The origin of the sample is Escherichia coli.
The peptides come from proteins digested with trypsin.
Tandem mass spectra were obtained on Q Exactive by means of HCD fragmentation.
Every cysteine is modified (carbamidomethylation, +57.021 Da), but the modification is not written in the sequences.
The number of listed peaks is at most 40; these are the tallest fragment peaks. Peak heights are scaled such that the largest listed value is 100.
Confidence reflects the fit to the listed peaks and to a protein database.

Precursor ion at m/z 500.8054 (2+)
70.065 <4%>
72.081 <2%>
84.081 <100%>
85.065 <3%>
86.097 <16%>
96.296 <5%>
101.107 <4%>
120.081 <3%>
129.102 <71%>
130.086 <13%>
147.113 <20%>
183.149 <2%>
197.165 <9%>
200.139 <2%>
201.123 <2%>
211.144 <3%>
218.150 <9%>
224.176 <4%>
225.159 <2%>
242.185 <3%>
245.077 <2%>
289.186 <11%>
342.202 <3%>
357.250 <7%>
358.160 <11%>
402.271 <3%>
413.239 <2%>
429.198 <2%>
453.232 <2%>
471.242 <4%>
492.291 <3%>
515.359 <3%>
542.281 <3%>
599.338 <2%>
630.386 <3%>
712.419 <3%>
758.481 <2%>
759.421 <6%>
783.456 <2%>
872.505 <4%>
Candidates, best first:
1) KLEDLLAAK 0.99
PTMs: none
Monoisotopic mass: 999.5964 Da
Error: -0.2 ppm
Explained intensity: 86%
Protein's organism: Escherichia coli
Order not fixed by the main ion series: none
Ion assignments: {"84.08": "Imm-K-NH3", "86.10": "Imm-L/I", "101.11": "a1", "129.10": "y1-H2O", "130.09": "y1-NH3", "147.11": "y1", "200.14": "y2-H2O", "201.12": "y2-NH3", "218.15": "y2", "224.18": "b2-H2O", "225.16": "b2-NH3", "242.19": "b2", "289.19": "y3", "342.20": "DLL internal", "358.16": "LED internal", "402.27": "y4", "413.24": "DLLA internal", "471.24": "LEDL internal", "492.29": "p-NH3++", "515.36": "y5", "599.34": "b5", "630.39": "y6", "712.42": "b6", "759.42": "y7", "783.46": "b7", "872.51": "y8"}